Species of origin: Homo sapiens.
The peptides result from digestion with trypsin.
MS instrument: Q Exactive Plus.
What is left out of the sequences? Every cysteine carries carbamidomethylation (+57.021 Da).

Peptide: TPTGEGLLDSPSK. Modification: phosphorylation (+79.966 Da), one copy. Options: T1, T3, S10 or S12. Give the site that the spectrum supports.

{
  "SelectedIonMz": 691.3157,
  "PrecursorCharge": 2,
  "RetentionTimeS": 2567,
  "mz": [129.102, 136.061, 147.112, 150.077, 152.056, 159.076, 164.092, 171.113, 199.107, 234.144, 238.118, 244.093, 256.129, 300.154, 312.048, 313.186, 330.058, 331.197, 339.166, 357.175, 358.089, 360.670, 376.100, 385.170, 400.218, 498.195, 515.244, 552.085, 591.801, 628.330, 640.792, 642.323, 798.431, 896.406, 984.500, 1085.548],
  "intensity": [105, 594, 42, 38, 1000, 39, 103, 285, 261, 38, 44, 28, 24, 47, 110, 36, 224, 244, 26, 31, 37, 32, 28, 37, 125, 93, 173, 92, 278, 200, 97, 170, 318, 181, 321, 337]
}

There is a fit between y2 at 234.144 and y3 at 331.197 and S10, and none between y2 at 234.144 and y3 at 331.197 and S12. The evidence from b3 at 300.154, y4 at 498.195 and y8 at 896.406 fits S10 and not T3. Localization to S10 is in line with b2 at 199.107, y12++ at 640.792 and y8 at 896.406; localization to T1 is not. The site turns out to be S10: TPTGEGLLDS[Phospho]PSK.

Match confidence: 99%
Ion assignments:
1085.548 → y11-H3PO4
984.500 → y10-H3PO4
798.431 → y8-H3PO4
171.113 → a2
591.801 → y12-H3PO4++
199.107 → b2
331.197 → y3
628.330 → y6-H3PO4
896.406 → y8
515.244 → y5-H3PO4
642.323 → precursor-H3PO4++
400.218 → y4-H3PO4
129.102 → y1-H2O
640.792 → y12++
498.195 → y4
300.154 → b3
238.118 → int. PTG-H2O
147.112 → y1
159.076 → int. TG
234.144 → y2
385.170 → int. PTGE
313.186 → y3-H2O
357.175 → b4
244.093 → int. GEG
339.166 → b4-H2O
256.129 → int. PTG